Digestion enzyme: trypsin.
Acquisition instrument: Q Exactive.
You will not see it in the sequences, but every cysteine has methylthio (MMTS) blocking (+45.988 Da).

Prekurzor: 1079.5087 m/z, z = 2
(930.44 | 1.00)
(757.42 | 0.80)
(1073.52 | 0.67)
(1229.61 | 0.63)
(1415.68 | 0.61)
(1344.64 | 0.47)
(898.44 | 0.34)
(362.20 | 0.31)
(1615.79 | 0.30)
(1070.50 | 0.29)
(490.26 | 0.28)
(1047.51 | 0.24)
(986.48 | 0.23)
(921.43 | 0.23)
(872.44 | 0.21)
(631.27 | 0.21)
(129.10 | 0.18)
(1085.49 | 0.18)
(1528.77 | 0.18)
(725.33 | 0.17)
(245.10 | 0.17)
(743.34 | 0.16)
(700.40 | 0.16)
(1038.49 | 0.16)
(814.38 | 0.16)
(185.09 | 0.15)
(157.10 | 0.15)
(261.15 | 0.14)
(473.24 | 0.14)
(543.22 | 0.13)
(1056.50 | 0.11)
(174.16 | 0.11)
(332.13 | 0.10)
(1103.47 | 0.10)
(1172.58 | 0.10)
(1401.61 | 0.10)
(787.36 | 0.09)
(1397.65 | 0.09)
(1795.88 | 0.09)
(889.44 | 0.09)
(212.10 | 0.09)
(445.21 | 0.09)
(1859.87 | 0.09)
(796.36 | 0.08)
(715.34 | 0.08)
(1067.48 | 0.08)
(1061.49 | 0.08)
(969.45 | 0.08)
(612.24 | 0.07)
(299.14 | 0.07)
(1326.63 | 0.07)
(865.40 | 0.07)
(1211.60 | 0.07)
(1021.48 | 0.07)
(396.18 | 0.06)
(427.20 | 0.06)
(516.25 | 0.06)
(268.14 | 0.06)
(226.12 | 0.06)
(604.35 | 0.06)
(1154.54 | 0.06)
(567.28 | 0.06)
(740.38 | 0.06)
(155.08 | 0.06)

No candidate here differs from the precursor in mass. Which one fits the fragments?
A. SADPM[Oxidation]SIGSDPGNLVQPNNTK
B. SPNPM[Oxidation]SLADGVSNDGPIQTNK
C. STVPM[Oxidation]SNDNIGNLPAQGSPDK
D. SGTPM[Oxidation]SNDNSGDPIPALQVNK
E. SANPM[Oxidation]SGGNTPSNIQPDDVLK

B = SPNPM[Oxidation]SLADGVSNDGPIQTNK.

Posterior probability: 0.99
Peaks accounted for: 261.15: y(2) | 362.20: y(3) | 490.26: y(4) | 700.40: y(6) | 757.42: y(7) | 872.44: y(8) | 986.48: y(9) | 1073.52: y(10) | 1172.58: y(11) | 1229.61: y(12) | 1344.64: y(13) | 1415.68: y(14) | 1528.77: y(15) | 1615.79: y(16) | 1859.87: y(18) | 930.44: y(18)^2 | 185.09: b(2) | 299.14: b(3) | 396.18: b(4) | 543.22: b(5) | 743.34: b(7) | 814.38: b(8) | 1085.49: b(11) | 1401.61: b(14) | 129.10: y(1)-H2O | 473.24: y(4)-NH3 | 740.38: y(7)-NH3 | 969.45: y(9)-NH3 | 1056.50: y(10)-NH3 | 1211.60: y(12)-H2O | 1326.63: y(13)-H2O | 1397.65: y(14)-H2O | 1795.88: y(18)-CH4SO | 898.44: y(18)-CH4SO^2 | 921.43: y(18)-H2O^2 | 612.24: b(6)-H2O | 725.33: b(7)-H2O | 796.36: b(8)-H2O | 865.40: b(9)-CH4SO | 1067.48: b(11)-H2O | 157.10: a(2) | 715.34: a(7) | 1047.51: prec-CH4SO^2 | 1070.50: prec-H2O^2 | 155.08: internal GP | 212.10: internal PN | 245.10: internal PM[Oxidation] | 332.13: internal PM[Oxidation]S | 445.21: internal PM[Oxidation]SL | 516.25: internal PM[Oxidation]SLA | 631.27: internal PM[Oxidation]SLAD